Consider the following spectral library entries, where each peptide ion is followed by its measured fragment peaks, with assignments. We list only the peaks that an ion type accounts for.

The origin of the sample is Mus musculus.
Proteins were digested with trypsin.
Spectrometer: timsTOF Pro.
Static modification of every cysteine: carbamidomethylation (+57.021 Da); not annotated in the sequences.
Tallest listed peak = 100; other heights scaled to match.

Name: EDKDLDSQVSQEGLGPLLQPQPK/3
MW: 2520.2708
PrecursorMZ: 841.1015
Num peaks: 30
469.277 12 y4
545.828 4 y10^2
559.243 4 b10^2
597.335 14 y5
601.290 3 b5
623.293 3 b11^2
710.421 8 y6
920.555 46 y8
931.405 8 b8
977.577 48 y9
1012.469 5 b9-18
1030.469 14 b9
1090.668 5 y10
1147.690 14 y11
1276.722 5 y12
1356.603 5 b12-18
1374.612 15 b12
1404.799 5 y13
1414.613 4 b13-17
1431.638 19 b13
1491.807 9 y14
1516.716 13 a14
1526.702 8 b14-18
1544.710 17 b14
1601.738 24 b15
1811.872 11 b17
1924.945 7 b18
2034.999 5 b19-18
2053.015 15 b19
2521.275 100 precursor
ID confidence: 0.99

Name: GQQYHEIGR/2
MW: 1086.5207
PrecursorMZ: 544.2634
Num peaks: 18
306.165 3 y5^2
314.143 6 b3
345.226 9 y3
430.170 5 internal-YHE
474.267 27 y4
535.752 2 precursor-17^2
594.292 2 y5-17
596.250 2 b5-18
611.329 43 y5
614.266 7 b5
726.280 5 b6-17
743.311 6 b6
774.386 45 y6
884.421 11 y7-18
885.424 24 y7-17
902.443 37 y7
1013.492 8 y8-17
1087.524 100 precursor
ID confidence: 0.99

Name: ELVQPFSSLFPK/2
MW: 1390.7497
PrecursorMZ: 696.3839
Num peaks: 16
215.142 3 a2
243.135 7 b2
324.190 3 b3-18
391.235 4 y3
452.251 3 b4-18
470.258 7 b4
525.782 2 y9^2
532.276 5 internal-PFSSL
591.349 3 y5
678.383 7 y6
825.451 9 y7
904.494 3 y8-18
922.503 100 y8
1032.548 24 y9-18
1050.563 12 y9
1149.630 6 y10
ID confidence: 0.99